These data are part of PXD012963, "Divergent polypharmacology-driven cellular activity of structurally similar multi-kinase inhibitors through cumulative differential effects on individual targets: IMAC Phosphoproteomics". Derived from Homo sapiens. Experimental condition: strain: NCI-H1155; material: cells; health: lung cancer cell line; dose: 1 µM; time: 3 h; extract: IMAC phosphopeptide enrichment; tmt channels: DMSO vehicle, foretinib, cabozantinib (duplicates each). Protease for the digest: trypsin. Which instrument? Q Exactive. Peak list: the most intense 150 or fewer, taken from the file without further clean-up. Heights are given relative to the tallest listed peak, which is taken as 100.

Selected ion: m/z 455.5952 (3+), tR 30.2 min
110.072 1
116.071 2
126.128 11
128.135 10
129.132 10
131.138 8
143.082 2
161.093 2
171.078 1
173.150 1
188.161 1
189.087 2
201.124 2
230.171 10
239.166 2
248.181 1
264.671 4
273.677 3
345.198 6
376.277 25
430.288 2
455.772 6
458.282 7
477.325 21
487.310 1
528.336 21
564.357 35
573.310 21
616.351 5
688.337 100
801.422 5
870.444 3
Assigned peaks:
y1: 376.277
y2: 477.325
y2++: 239.166
y3: 564.357
b1: 345.198
b2: 458.282
b3: 573.310
b4: 688.337
b5: 801.422
y3-H2O++: 273.677
b6-H2O: 870.444
a2: 430.288
internal ST-CO: 161.093
internal ST-H2O: 171.078
internal ST: 189.087
internal IS: 201.124
tag ion: 230.171
reporter ion: 126.128
reporter ion: 128.135
reporter ion: 129.132
reporter ion: 131.138
Suggested sequence: [+229.1629]-DLDDISTK[+229.1629]
Match confidence: 0.99
Runners-up: none in contention
Mods: a TMT 6/10/11-plex tag on the N-terminus and a TMT 6/10/11-plex tag on K8; Calculated monoisotopic mass: 1363.7601 Da; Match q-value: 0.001; Organism: Homo sapiens; Order not shown by the fragments: none